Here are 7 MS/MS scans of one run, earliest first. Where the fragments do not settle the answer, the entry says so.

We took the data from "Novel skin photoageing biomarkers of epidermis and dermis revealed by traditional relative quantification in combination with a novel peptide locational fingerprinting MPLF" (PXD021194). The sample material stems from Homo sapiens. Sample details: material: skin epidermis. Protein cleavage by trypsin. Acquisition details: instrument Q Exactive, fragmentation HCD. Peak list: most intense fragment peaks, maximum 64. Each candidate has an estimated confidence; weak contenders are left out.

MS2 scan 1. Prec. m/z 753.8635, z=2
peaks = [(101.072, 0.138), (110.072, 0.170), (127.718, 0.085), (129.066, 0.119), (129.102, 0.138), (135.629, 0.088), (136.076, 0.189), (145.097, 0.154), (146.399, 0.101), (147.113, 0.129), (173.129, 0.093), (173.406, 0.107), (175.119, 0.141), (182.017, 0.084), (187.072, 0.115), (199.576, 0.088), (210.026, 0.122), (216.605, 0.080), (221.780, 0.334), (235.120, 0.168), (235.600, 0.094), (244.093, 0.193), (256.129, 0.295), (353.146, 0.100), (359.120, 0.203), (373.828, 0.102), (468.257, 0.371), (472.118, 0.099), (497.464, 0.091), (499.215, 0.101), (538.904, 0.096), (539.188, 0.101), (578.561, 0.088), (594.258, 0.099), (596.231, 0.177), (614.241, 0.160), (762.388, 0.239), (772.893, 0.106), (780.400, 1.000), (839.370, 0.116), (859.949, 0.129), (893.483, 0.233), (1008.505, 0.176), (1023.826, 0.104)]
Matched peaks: 147.11 = y1 +K | 468.26 = y4 +PHS | 780.40 = y7 +PNT | 893.48 = y8 +L | 1008.51 = y9 +D | 256.13 = b2 +[+27.9949]-VQ | 499.22 = b4 +DQ | 614.24 = b5 +D | 129.10 = y1-H2O | 762.39 = y7-H2O | 353.15 = b3-H2O | 596.23 = b5-H2O | 235.12 = PH internal | 244.09 = QD internal | 359.12 = DQD internal | 101.07 = Imm-Q | 110.07 = Imm-H
Match: [+27.9949]-VQDQDLPNTPHSK - 85%

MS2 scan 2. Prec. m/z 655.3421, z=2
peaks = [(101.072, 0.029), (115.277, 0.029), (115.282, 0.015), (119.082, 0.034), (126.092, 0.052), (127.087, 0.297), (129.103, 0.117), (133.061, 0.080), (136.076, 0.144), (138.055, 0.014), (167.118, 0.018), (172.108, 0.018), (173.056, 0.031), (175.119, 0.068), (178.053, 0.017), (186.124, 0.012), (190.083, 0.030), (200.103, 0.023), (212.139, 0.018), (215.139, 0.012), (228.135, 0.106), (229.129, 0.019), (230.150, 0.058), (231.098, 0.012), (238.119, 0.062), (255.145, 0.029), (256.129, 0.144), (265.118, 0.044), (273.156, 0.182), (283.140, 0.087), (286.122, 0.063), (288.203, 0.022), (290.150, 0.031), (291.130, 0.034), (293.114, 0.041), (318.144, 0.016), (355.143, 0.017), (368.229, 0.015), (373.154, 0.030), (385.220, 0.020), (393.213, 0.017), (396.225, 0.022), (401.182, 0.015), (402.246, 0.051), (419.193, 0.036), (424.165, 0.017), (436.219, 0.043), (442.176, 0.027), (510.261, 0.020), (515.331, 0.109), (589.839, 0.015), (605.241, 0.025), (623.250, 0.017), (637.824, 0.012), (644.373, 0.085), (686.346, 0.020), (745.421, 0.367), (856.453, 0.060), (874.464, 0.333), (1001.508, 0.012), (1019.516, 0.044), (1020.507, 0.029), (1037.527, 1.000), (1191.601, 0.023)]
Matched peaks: 175.12 = y1 +R | 288.20 = y2 +L | 402.25 = y3 +N | 515.33 = y4 +L | 644.37 = y5 +E | 745.42 = y6 +T | 874.46 = y7 +E | 1037.53 = y8 +Y | 273.16 = b2 +TK[+43.0058] | 436.22 = b3 +Y | 385.22 = y3-NH3 | 856.45 = y7-H2O | 1019.52 = y8-H2O | 1020.51 = y8-NH3 | 510.26 = y8-H2O²⁺ | 1191.60 = y9-NH3 | 255.15 = b2-H2O | 256.13 = b2-NH3 | 419.19 = b3-NH3 | 228.14 = LN internal | 231.10 = ET internal | 265.12 = YE-CO internal | 293.11 = YE internal | 136.08 = Imm-Y
Match: TK[+43.0058]YETELNLR - 85%

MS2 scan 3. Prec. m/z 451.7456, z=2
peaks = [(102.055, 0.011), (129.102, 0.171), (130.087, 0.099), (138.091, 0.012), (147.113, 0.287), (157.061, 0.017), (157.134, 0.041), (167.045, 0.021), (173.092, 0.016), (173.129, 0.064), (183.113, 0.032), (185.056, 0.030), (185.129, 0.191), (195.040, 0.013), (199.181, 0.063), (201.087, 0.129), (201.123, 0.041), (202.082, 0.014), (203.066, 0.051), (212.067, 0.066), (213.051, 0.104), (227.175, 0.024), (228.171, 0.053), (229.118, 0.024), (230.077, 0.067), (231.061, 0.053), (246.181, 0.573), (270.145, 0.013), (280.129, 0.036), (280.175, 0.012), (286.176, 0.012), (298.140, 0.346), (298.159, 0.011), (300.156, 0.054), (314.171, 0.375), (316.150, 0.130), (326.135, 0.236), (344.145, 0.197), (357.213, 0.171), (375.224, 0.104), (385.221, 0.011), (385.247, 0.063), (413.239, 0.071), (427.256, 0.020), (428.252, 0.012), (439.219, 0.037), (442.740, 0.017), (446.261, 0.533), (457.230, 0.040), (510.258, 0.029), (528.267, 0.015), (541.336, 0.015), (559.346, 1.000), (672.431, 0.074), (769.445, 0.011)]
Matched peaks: 147.11 = y1 +K | 246.18 = y2 +V | 375.22 = y3 +E | 446.26 = y4 +A | 559.35 = y5 +L | 280.18 = y5²⁺ | 344.15 = b3 +[+27.9949]-EVS | 457.23 = b4 +L | 528.27 = b5 +A | 129.10 = y1-H2O | 130.09 = y1-NH3 | 228.17 = y2-H2O | 357.21 = y3-H2O | 428.25 = y4-H2O | 541.34 = y5-H2O | 326.14 = b3-H2O | 439.22 = b4-H2O | 510.26 = b5-H2O | 229.12 = a2 | 316.15 = a3 | 442.74 = prec-H2O²⁺ | 157.13 = LA-CO internal | 173.09 = AE-CO internal | 173.13 = SL-CO internal | 183.11 = SL-H2O internal | 185.13 = LA internal | 201.09 = AE internal | 201.12 = SL internal | 300.16 = AEV internal | 314.17 = LAE internal | 413.24 = LAEV internal | 102.06 = Imm-E
Match: [+27.9949]-EVSLAEVK - 75%

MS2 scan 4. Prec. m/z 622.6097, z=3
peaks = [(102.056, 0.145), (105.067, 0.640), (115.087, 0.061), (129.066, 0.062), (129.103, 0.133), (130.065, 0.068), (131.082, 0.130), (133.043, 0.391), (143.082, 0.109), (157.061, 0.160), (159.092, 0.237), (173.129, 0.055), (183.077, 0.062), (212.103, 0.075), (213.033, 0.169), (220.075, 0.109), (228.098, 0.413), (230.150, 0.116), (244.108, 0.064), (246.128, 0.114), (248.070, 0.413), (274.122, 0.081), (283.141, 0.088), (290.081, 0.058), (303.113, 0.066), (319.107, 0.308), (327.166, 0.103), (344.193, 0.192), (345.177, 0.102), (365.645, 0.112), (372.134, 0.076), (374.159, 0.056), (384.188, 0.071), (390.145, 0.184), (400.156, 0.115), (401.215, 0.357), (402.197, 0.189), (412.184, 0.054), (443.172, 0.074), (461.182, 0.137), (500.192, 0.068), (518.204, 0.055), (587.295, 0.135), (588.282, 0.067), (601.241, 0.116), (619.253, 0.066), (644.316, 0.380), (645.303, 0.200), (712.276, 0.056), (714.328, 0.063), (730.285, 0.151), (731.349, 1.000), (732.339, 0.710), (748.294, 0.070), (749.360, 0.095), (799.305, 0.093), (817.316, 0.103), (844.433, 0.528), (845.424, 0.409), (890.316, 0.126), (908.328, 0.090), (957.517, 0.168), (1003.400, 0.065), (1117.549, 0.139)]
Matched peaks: 345.18 = y3 +N[-17.0265]TK | 402.20 = y4 +G | 588.28 = y5 +W | 645.30 = y6 +G | 732.34 = y7 +S | 845.42 = y8 +I | 248.07 = b2 +SC[+57.0215] | 319.11 = b3 +A | 390.15 = b4 +A | 461.18 = b5 +A | 518.20 = b6 +G | 619.25 = b7 +T | 748.29 = b8 +E | 908.33 = b9 +C[+57.0215] | 129.10 = y1-H2O | 230.15 = y2-H2O | 327.17 = y3-H2O | 384.19 = y4-H2O | 714.33 = y7-H2O | 372.13 = b4-H2O | 443.17 = b5-H2O | 500.19 = b6-H2O | 601.24 = b7-H2O | 730.29 = b8-H2O | 890.32 = b9-H2O | 1003.40 = b10-H2O | 220.08 = a2 | 303.11 = C[+57.0215]AA internal | 102.06 = Imm-E | 133.04 = Imm-C(cam) | 159.09 = Imm-W
Match: SC[+57.0215]AAAGTEC[+57.0215]LISGWGN[-17.0265]TK - 75%

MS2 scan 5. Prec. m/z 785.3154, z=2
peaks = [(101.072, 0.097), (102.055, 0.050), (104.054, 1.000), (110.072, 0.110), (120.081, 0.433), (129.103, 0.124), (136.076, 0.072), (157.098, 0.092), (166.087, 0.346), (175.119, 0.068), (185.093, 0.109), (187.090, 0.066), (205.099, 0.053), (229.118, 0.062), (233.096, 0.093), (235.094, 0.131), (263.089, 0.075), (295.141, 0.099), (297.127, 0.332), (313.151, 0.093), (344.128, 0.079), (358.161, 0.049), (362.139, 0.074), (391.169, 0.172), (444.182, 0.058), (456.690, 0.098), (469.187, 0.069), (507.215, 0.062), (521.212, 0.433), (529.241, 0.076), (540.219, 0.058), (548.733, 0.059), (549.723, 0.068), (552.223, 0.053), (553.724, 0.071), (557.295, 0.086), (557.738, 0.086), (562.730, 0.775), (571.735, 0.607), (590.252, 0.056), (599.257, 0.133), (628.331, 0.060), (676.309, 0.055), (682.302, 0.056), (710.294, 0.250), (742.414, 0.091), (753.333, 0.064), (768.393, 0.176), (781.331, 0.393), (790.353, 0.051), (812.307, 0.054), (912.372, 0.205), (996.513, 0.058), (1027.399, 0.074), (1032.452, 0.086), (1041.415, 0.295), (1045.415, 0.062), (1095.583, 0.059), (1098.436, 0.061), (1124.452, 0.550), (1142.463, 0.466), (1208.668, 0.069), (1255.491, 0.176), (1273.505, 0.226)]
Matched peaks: 166.09 = y1 +F | 297.13 = y2 +M | 185.09 = b2 +PS | 313.15 = b3 +Q | 710.29 = b6 +MEH | 781.33 = b7 +A | 391.17 = b7²⁺ | 912.37 = b8 +M | 456.69 = b8²⁺ | 1041.42 = b9 +E | 521.21 = b9²⁺ | 1142.46 = b10 +T | 571.74 = b10²⁺ | 1273.51 = b11 +M | 295.14 = b3-H2O | 1124.45 = b10-H2O | 562.73 = b10-H2O²⁺ | 1255.49 = b11-H2O | 157.10 = a2 | 682.30 = a6 | 753.33 = a7 | 205.10 = TM-CO internal | 233.10 = TM internal | 235.09 = MM-CO internal | 263.09 = MM internal | 344.13 = MET-H2O internal | 362.14 = MET internal | 469.19 = MEHA internal | 101.07 = Imm-Q | 102.06 = Imm-E | 104.05 = Imm-M | 110.07 = Imm-H | 120.08 = Imm-F
Match: PSQMEHAMETMMF - 99%

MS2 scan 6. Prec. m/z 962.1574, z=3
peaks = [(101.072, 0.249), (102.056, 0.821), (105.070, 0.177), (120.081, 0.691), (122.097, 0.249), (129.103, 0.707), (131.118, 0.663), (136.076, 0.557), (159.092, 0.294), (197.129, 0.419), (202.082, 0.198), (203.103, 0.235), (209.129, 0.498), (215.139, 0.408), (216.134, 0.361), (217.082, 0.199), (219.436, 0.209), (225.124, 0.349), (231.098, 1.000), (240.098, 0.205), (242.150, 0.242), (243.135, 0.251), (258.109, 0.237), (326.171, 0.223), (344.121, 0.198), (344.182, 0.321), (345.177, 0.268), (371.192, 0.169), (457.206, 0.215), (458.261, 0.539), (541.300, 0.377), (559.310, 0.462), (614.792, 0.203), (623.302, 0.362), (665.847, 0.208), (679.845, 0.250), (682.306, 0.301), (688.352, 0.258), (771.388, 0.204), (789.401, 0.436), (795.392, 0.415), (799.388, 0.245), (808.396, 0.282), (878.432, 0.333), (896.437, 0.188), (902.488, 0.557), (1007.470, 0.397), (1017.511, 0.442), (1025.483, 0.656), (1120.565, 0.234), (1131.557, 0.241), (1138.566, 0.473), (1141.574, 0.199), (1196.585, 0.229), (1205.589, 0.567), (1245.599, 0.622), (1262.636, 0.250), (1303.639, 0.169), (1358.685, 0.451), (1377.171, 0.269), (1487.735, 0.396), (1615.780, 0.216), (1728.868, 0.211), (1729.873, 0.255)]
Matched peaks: 559.31 = y5 | 688.35 = y6 +E | 902.49 = y8 +TL | 129.10 = y1-H2O | 1729.87 = b16-H2O | 101.07 = Imm-Q | 102.06 = Imm-E | 120.08 = Imm-F
Match: VSEIQGMLQELIGTTM[+15.9949]FSTLENNAIK selected as M+1 - 45%; or VSEIQGM[+15.9949]LQELIGTTMFSTLENNAIK selected as M+1 - 10%

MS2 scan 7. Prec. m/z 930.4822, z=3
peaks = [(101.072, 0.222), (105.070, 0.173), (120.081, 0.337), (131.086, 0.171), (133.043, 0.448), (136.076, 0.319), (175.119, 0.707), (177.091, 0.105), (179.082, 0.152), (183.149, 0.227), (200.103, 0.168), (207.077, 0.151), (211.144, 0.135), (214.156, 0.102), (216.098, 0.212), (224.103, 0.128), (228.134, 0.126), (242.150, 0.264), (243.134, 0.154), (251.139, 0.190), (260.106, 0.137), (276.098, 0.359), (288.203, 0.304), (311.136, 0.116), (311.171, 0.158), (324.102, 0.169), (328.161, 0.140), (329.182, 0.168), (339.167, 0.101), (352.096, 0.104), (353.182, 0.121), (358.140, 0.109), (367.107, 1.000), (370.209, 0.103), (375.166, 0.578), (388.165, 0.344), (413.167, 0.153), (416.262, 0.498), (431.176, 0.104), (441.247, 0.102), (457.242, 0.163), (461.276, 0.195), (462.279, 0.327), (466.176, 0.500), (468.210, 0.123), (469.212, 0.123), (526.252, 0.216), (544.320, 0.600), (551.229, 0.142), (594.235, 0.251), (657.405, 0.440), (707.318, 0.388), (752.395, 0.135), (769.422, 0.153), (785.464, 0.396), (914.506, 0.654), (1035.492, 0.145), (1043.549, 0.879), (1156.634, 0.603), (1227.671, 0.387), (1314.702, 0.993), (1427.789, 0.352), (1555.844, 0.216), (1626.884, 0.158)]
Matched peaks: 175.12 = y1 +R | 288.20 = y2 +I | 416.26 = y3 +Q | 544.32 = y4 +Q | 657.41 = y5 +L | 785.46 = y6 +Q | 914.51 = y7 +E | 1043.55 = y8 +E | 1156.63 = y9 +L | 1227.67 = y10 +A | 1314.70 = y11 +S | 1427.79 = y12 +I | 1555.84 = y13 +Q | 1626.88 = y14 +A | 207.08 = b1 +[+43.0058]-Y | 367.11 = b2 +C[+57.0215] | 466.18 = b3 +V | 594.24 = b4 +Q | 707.32 = b5 +L | 1035.49 = b8 +SQI | 769.42 = y13-H2O²⁺ | 179.08 = a1 | 200.10 = QA internal | 214.16 = QL-CO internal | 216.10 = SQ internal | 228.13 = VQ internal | 242.15 = QL internal | 243.13 = LE internal | 260.11 = C[+57.0215]V internal | 311.17 = QLS-H2O internal | 328.16 = QAQ internal | 329.18 = QLS internal | 370.21 = QIQ internal | 388.17 = C[+57.0215]VQ internal | 441.25 = QIQA internal | 457.24 = QLSQ internal | 101.07 = Imm-Q | 133.04 = Imm-C(cam) | 136.08 = Imm-Y
Match: [+43.0058]-YC[+57.0215]VQLSQIQAQISALEEQLQQIR - 90%